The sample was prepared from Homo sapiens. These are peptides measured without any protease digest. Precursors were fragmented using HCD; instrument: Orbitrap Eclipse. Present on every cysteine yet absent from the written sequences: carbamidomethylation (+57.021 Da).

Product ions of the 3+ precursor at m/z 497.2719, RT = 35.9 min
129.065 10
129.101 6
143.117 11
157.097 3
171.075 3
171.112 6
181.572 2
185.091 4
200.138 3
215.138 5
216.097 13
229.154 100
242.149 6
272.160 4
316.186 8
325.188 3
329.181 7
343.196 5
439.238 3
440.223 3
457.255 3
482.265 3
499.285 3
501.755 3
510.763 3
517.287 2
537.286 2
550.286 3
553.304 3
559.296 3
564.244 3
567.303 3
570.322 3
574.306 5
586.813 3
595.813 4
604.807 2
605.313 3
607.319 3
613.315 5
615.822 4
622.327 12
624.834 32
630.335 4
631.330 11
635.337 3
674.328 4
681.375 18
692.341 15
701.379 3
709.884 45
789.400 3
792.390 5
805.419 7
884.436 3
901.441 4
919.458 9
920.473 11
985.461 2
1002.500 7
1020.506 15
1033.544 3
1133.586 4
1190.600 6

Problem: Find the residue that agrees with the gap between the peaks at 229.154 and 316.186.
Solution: A gap of 87.032 fits serine (S), residue mass 87.032.

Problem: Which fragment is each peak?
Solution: 229.154 (y2), 316.186 (y3), 792.390 (y7), 920.473 (y8), 517.287 (y9^2+), 574.306 (y10^2+), 624.834 (y11^2+), 681.375 (y12^2+), 709.884 (y13^2+), 129.065 (b2), 242.149 (b3), 343.196 (b4), 570.322 (b6), 537.286 (b10^2+), 631.330 (b12^2+), 615.822 (y11-H2O^2+), 701.379 (y13-NH3^2+), 325.188 (b4-H2O), 622.327 (b12-H2O^2+), 143.117 (int. GI-CO), 157.097 (int. SP-CO), 171.112 (int. GI), 185.091 (int. SP), 215.138 (int. IT), 216.097 (int. TN), 272.160 (int. GIT), 329.181 (int. ITN)

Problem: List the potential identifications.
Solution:
#1 AGITNLKKCSTSPL	confident, 99%

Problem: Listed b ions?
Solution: b2, b3, b4, b6, b10 and b12.

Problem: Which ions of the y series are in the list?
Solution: y2, y3, y7, y8, y9, y10, y11, y12 and y13.

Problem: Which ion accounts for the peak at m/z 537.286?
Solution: Peak m/z 537.286 -> b10^2+: the first 10 residues (AGITNLKKCS), charge 2+.